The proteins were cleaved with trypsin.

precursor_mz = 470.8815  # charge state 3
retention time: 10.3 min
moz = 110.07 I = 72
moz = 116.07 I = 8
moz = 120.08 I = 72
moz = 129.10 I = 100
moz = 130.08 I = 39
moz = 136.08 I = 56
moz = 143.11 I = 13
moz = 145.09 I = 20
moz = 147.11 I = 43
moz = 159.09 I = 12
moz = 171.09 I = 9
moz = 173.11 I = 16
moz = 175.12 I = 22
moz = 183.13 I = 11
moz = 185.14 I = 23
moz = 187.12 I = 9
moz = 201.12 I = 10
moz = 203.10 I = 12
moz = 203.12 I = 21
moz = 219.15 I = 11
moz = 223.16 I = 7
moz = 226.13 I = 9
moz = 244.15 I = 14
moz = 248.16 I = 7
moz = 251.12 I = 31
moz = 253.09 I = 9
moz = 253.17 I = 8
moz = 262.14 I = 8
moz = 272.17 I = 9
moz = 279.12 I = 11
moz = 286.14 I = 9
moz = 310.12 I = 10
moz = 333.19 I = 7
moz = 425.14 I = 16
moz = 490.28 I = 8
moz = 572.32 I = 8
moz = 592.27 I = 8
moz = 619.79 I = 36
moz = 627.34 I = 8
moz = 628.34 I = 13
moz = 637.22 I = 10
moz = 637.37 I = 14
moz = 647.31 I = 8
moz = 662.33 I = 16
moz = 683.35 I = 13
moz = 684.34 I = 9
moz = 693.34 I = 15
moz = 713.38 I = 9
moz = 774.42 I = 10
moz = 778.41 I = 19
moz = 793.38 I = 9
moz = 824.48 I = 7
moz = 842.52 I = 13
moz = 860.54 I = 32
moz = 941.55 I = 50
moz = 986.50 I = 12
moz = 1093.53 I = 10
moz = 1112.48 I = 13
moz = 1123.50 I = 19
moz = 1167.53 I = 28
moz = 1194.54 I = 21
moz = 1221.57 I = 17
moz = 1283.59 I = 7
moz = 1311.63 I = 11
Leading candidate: N(+0.98)GHDPDFHELTK
Probability: 0.95
Could also be: n/a
Elemental formula: C61H87N17O22 | Calculated mass: 1409.6212 Da | Matched intensity: 29% | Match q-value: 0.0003
Assignments:
110.07,Imm-H
116.07,y2-NH3++
120.08,Imm-F
147.11,y1+
248.16,y2+
253.09,b5-NH3++
310.12,b3+
425.14,b4+
490.28,y4+
619.79,y10++
627.34,y5+
637.22,b6+
774.42,y6+
986.50,y8+
1221.57,y10-NH3+